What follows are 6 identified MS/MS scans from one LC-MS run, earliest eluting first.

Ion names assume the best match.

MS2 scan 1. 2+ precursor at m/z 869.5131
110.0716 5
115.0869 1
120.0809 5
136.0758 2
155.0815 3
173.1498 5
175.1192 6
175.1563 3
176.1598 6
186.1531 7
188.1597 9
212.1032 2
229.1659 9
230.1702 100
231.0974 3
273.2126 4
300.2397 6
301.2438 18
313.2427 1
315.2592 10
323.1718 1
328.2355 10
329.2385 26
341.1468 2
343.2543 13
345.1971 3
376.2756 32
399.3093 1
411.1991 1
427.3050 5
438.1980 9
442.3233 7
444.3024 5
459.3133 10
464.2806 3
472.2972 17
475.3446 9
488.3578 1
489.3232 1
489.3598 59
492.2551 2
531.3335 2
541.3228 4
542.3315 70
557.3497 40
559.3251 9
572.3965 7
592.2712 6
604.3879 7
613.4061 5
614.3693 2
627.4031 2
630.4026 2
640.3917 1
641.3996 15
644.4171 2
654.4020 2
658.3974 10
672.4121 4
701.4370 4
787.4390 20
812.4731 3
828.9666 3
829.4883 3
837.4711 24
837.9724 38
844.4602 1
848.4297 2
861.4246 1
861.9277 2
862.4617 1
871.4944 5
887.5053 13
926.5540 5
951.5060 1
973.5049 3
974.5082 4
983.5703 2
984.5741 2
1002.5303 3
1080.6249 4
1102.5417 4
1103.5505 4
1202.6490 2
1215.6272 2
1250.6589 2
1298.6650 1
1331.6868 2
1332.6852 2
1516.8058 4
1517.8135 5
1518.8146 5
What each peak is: 376.2756 -> y1, 489.3598 -> y2, 604.3879 -> y3, 926.5540 -> y6, 983.5703 -> y7, 1080.6249 -> y8, 329.2385 -> b1, 442.3233 -> b2, 557.3497 -> b3, 658.3974 -> b4, 812.4731 -> b6, 640.3917 -> b4-H2O, 301.2438 -> a1, 630.4026 -> a4, 323.1718 -> PPQ internal, 341.1468 -> PQN[+0.9840] internal, 438.1980 -> PPQN[+0.9840] internal, 592.2712 -> PGPPQN[+0.9840] internal, 230.1702 -> tag ion, 984.5741 -> y7 iso1
Candidates:
1) [+229.1629]-VLDTPGPPQN[+0.9840]LK[+229.1629] (almost certain)
Elemental formula: C73[13C]8H134N16[15N]2O23
Calculated monoisotopic mass: 1737.0078 Da
Share of listed intensity explained: 43%
Backbone bonds with an ion: 9 of 11
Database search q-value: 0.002
Protein's organism: Mus musculus

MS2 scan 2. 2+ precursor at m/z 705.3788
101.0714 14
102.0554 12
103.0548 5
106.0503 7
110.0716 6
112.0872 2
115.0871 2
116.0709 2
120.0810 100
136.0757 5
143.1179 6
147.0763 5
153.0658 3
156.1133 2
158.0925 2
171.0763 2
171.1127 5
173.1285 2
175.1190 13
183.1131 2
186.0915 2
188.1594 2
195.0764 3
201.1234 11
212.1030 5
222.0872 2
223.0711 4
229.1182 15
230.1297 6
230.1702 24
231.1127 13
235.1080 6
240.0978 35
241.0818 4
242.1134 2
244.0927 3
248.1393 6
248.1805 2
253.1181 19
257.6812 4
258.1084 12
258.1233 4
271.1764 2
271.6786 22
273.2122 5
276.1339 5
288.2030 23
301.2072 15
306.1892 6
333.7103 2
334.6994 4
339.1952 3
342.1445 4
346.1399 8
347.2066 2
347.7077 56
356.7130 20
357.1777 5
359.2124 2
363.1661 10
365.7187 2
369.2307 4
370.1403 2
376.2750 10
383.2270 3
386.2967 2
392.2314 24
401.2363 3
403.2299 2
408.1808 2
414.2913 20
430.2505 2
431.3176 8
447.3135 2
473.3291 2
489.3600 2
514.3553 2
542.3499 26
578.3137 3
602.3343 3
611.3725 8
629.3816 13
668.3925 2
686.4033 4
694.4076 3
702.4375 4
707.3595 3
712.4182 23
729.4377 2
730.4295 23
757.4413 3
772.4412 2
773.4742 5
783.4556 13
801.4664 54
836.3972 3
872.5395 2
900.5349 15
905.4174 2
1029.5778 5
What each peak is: 106.0503 -> y1, 253.1181 -> y2, 301.2072 -> b1, 414.2913 -> b2, 542.3499 -> b3, 629.3816 -> b4, 730.4295 -> b5, 801.4664 -> b6, 900.5349 -> b7, 1029.5778 -> b8, 235.1080 -> y2-H2O, 363.1661 -> y3-H2O, 611.3725 -> b4-H2O, 712.4182 -> b5-H2O, 783.4556 -> b6-H2O, 273.2122 -> a1, 386.2967 -> a2, 514.3553 -> a3, 702.4375 -> a5, 773.4742 -> a6, 872.5395 -> a7, 143.1179 -> AV-CO internal, 171.1127 -> AV internal, 201.1234 -> VE-CO internal, 229.1182 -> VE internal, 240.0978 -> EQ-H2O internal, 248.1393 -> QF-CO internal, 258.1084 -> EQ internal, 276.1339 -> QF internal, 357.1777 -> VEQ internal, 101.0714 -> Imm-Q, 102.0554 -> Imm-E, 120.0810 -> Imm-F, 230.1702 -> tag ion
Candidates:
1) [+229.1629]-ALQSTAVEQFS (almost certain)
Elemental formula: C59[13C]4H101N14[15N]O21
Calculated monoisotopic mass: 1408.7401 Da
Share of listed intensity explained: 59%
Backbone bonds with an ion: 10 of 10
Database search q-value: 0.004
Protein's organism: Mus musculus
Termini: one end was not made by the enzyme

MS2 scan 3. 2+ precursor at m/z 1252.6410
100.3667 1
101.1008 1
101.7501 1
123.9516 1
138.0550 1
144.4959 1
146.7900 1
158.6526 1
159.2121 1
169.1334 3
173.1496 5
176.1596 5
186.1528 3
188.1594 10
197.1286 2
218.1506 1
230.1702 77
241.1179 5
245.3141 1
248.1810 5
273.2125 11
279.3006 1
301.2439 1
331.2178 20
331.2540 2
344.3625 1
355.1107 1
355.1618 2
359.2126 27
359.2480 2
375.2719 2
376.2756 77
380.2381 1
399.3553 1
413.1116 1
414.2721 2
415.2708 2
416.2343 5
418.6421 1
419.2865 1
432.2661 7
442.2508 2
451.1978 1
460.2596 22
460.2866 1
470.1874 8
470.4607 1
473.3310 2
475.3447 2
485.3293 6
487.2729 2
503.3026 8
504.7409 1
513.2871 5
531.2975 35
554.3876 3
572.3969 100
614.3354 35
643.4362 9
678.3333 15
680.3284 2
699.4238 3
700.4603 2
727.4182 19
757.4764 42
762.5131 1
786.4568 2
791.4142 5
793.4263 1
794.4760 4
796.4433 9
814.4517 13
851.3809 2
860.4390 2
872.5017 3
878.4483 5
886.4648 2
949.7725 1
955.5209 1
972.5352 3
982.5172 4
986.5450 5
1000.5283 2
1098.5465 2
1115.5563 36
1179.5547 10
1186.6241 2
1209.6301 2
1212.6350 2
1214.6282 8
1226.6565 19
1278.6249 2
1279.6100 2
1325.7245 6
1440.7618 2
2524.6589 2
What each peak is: 376.2756 -> y1, 475.3447 -> y2, 572.3969 -> y3, 643.4362 -> y4, 700.4603 -> y5, 757.4764 -> y6, 872.5017 -> y7, 986.5450 -> y8, 1226.6565 -> y10, 1325.7245 -> y11, 1440.7618 -> y12, 359.2126 -> b1, 460.2596 -> b2, 531.2975 -> b3, 678.3333 -> b4, 791.4142 -> b5, 878.4483 -> b6, 1179.5547 -> b8, 1278.6249 -> b9, 359.2480 -> y1-NH3, 554.3876 -> y3-H2O, 1209.6301 -> y10-NH3, 442.2508 -> b2-H2O, 513.2871 -> b3-H2O, 614.3354 -> b4-CH4SO, 727.4182 -> b5-CH4SO, 814.4517 -> b6-CH4SO, 860.4390 -> b6-H2O, 1000.5283 -> b7-CH4SO, 1115.5563 -> b8-CH4SO, 1214.6282 -> b9-CH4SO, 331.2178 -> a1, 432.2661 -> a2, 503.3026 -> a3, 169.1334 -> VP-CO internal, 197.1286 -> VP internal, 241.1179 -> PE[+14.0157] internal, 355.1618 -> PE[+14.0157]N internal, 470.1874 -> PE[+14.0157]ND internal, 230.1702 -> tag ion
Candidates:
1) [+229.1629]-ETAM[+15.9949]LSWDVPE[+14.0157]NDGGAPVK[+229.1629] (highly likely)
Elemental formula: C104[13C]8H176N24[15N]2O36S
Calculated monoisotopic mass: 2503.2670 Da
Share of listed intensity explained: 83%
Backbone bonds with an ion: 17 of 18
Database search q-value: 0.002
Protein's organism: Mus musculus

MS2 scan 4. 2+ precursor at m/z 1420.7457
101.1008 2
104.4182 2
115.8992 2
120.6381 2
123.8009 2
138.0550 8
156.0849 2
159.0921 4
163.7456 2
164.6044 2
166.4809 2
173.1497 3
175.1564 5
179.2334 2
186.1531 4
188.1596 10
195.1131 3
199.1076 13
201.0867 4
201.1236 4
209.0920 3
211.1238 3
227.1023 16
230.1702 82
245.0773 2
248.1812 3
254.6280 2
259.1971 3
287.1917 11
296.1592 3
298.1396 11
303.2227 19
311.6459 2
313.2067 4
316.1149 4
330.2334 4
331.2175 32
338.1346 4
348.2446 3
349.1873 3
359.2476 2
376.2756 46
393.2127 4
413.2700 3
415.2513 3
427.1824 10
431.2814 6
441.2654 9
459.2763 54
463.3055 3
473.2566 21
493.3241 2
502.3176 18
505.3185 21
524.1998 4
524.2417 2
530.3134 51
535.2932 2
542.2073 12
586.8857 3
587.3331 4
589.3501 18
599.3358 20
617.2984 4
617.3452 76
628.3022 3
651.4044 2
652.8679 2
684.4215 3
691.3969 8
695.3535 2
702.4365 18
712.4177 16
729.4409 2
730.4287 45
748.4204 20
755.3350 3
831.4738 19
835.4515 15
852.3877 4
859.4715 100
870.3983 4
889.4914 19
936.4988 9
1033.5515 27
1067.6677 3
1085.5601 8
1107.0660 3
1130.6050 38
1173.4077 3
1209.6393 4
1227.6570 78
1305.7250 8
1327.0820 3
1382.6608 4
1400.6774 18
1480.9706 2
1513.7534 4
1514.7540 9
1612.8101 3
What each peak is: 376.2756 -> y1, 505.3185 -> y2, 691.3969 -> y3, 748.4204 -> y4, 835.4515 -> y5, 936.4988 -> y6, 1033.5515 -> y7, 1130.6050 -> y8, 1227.6570 -> y9, 331.2175 -> b1, 459.2763 -> b2, 530.3134 -> b3, 617.3452 -> b4, 730.4287 -> b5, 859.4715 -> b6, 1085.5601 -> b8, 1400.6774 -> b11, 1513.7534 -> b12, 359.2476 -> y1-NH3, 1209.6393 -> y9-H2O, 441.2654 -> b2-H2O, 599.3358 -> b4-H2O, 712.4177 -> b5-H2O, 1382.6608 -> b11-H2O, 303.2227 -> a1, 431.2814 -> a2, 502.3176 -> a3, 589.3501 -> a4, 702.4365 -> a5, 831.4738 -> a6, 195.1131 -> PP internal, 199.1076 -> PT internal, 201.0867 -> EA internal, 201.1236 -> SL internal, 209.0920 -> EP-H2O internal, 227.1023 -> EP internal, 245.0773 -> ED internal, 296.1592 -> PPT internal, 298.1396 -> PEA internal, 316.1149 -> AED internal, 393.2127 -> PPPT internal, 427.1824 -> EPEA internal, 542.2073 -> PEAED internal, 159.0921 -> Imm-W, 230.1702 -> tag ion, 1514.7540 -> b12 iso1
Candidates:
1) [+229.1629]-TQASLEPEAEDLVPPPTSGWEK[+229.1629] picked at isotope +1 (almost certain)
Elemental formula: C121[13C]8H201N27[15N]2O42
Calculated monoisotopic mass: 2838.4693 Da
Share of listed intensity explained: 82%
Backbone bonds with an ion: 18 of 21
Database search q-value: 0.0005
Protein's organism: Mus musculus

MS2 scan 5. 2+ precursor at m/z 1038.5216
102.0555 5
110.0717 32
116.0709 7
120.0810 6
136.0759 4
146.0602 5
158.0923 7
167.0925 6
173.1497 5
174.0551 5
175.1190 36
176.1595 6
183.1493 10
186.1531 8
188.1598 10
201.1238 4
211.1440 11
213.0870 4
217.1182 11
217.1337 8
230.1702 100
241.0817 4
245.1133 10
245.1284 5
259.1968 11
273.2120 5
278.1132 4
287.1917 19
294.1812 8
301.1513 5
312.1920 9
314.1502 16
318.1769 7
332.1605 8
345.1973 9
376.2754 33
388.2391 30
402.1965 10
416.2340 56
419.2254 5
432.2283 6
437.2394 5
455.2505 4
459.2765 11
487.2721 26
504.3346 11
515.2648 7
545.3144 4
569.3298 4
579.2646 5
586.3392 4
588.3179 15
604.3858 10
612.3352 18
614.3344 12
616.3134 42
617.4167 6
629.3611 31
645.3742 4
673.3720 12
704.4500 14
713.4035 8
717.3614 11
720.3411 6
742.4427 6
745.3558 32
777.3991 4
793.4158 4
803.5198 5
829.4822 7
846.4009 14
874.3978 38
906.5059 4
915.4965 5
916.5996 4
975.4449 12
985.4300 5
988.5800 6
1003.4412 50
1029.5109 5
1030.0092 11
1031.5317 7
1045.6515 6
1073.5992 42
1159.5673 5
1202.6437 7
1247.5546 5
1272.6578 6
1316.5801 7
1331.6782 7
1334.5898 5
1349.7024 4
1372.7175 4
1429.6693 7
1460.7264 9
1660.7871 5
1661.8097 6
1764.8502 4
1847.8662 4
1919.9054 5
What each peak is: 175.1190 -> y1, 318.1769 -> y2, 419.2254 -> y3, 629.3611 -> y5, 742.4427 -> y6, 829.4822 -> y7, 1073.5992 -> y9, 1202.6437 -> y10, 1331.6782 -> y11, 1460.7264 -> y12, 287.1917 -> b1, 416.2340 -> b2, 487.2721 -> b3, 616.3134 -> b4, 745.3558 -> b5, 874.3978 -> b6, 1003.4412 -> b7, 1247.5546 -> b9, 1334.5898 -> b10, 158.0923 -> y1-NH3, 301.1513 -> y2-NH3, 402.1965 -> y3-NH3, 612.3352 -> y5-NH3, 985.4300 -> b7-H2O, 1316.5801 -> b10-H2O, 1429.6693 -> b11-H2O, 259.1968 -> a1, 388.2391 -> a2, 459.2765 -> a3, 588.3179 -> a4, 717.3614 -> a5, 846.4009 -> a6, 975.4449 -> a7, 1029.5109 -> p-H2O 2+, 1030.0092 -> p-NH3 2+, 183.1493 -> LP-CO internal, 201.1238 -> SL internal, 211.1440 -> LP internal, 217.1182 -> TE[+14.0157]-CO internal, 217.1337 -> PF-CO internal, 245.1133 -> TE[+14.0157] internal, 245.1284 -> PF internal, 294.1812 -> PLT-H2O internal, 312.1920 -> PLT internal, 314.1502 -> PFS-H2O internal, 332.1605 -> PFS internal, 455.2505 -> PLTE[+14.0157] internal, 102.0555 -> Imm-E, 120.0810 -> Imm-F, 230.1702 -> tag ion
Candidates:
1) [+229.1629]-GEAEEEEPFSLPLTE[+14.0157]R (highly likely)
Elemental formula: C88[13C]4H143N20[15N]O33
Calculated monoisotopic mass: 2075.0262 Da
Share of listed intensity explained: 70%
Backbone bonds with an ion: 13 of 15
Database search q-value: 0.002
Protein's organism: Mus musculus

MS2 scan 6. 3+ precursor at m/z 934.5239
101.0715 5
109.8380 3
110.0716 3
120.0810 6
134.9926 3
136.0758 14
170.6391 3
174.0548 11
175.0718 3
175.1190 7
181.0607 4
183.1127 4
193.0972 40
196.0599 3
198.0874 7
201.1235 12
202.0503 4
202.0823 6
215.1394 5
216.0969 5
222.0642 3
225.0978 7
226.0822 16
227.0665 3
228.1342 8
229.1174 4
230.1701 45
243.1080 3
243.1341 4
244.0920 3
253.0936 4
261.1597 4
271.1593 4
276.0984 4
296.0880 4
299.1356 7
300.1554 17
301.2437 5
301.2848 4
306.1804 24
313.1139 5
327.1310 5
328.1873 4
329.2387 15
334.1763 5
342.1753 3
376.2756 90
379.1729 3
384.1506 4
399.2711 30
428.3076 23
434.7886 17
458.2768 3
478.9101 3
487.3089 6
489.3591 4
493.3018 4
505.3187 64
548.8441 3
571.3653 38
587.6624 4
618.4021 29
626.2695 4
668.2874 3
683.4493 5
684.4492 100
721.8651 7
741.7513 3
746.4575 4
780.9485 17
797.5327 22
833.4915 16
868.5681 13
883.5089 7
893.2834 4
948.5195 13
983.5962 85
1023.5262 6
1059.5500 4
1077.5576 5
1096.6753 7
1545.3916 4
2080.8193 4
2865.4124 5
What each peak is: 376.2756 -> y1, 505.3187 -> y2, 618.4021 -> y3, 746.4575 -> y4, 833.4915 -> y5, 948.5195 -> y6, 1077.5576 -> y7, 1059.5500 -> y17 2+, 329.2387 -> b1, 428.3076 -> b2, 571.3653 -> b3, 684.4492 -> b4, 797.5327 -> b5, 868.5681 -> b6, 983.5962 -> b7, 1096.6753 -> b8, 487.3089 -> y2-H2O, 301.2437 -> a1, 175.0718 -> SS internal, 183.1127 -> SL-H2O internal, 198.0874 -> SQ-H2O internal, 201.1235 -> SL internal, 202.0823 -> NS internal, 215.1394 -> VE[+14.0157]-CO internal, 216.0969 -> SQ internal, 228.1342 -> VQ internal, 229.1174 -> DI internal, 243.1080 -> QN internal, 243.1341 -> VE[+14.0157] internal, 300.1554 -> LAD internal, 328.1873 -> DIV internal, 342.1753 -> VQN internal, 101.0715 -> Imm-Q, 230.1701 -> tag ion
Candidates:
1) [+229.1629]-VVE[+14.0157]LLADIVQNSSLEDSQIEK[+229.1629] (highly likely)
Elemental formula: C117[13C]8H211N27[15N]2O42
Calculated monoisotopic mass: 2800.5476 Da
Share of listed intensity explained: 66%
Backbone bonds with an ion: 15 of 20
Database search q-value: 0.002
Protein's organism: Mus musculus

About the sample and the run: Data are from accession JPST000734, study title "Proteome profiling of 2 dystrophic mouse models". This one is from Mus musculus. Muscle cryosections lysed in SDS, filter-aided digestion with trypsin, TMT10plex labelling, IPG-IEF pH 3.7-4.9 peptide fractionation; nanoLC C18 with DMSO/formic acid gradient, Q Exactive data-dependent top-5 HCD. Recorded for this sample: strain: C57BL/6 background; material: tibialis anterior muscle; health: mixed: healthy and Duchenne muscular dystrophy models; time: 16 weeks of age; multiplexed genotypes: wild type, mdx, mdx52 (3 mice each); fraction: IEF fraction 17. For digestion, trypsin was used. Fragmentation by HCD; spectra measured on Q Exactive.